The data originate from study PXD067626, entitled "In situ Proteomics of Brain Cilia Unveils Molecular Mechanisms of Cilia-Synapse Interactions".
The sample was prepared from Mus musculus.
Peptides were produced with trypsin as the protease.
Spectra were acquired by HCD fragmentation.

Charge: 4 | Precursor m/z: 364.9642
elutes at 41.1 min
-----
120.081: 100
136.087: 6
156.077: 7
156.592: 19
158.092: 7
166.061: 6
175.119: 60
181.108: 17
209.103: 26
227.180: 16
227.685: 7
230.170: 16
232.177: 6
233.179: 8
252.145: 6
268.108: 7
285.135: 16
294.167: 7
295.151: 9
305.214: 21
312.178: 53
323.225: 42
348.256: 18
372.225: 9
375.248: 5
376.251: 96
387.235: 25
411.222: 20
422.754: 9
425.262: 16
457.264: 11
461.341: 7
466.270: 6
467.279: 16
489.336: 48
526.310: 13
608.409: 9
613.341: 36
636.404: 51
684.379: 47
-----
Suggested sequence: [+304.2071]-ALFHASTLHR
Confidence: confident, 99%
Not ruled out: none
Mods: a TMTpro tag on the N-terminus | Elemental formula: C60[13C]7H106N18[15N]2O16 | Bond coverage: 9 of 9 | Species: Mus musculus | Observed mass: 1455.828 Da | Specificity: one end was not made by the enzyme | Order not shown by the fragments: none
Assigned peaks: imm. F 120.08 | y2^2 156.59 | y1-NH3 158.09 | y1 175.12 | int. HA-CO 181.11 | int. HA 209.10 | int. FH 285.14 | y2-H2O 294.17 | y2-NH3 295.15 | intact tag 305.21 | y2 312.18 | a1 348.26 | b1 376.25 | b4^2 387.24 | y7^2 411.22 | b5^2 422.75 | y3 425.26 | b6-H2O^2 457.26 | a2 461.34 | b6^2 466.27 | b2 489.34 | y4 526.31 | a3 608.41 | y5 613.34 | b3 636.40 | y6 684.38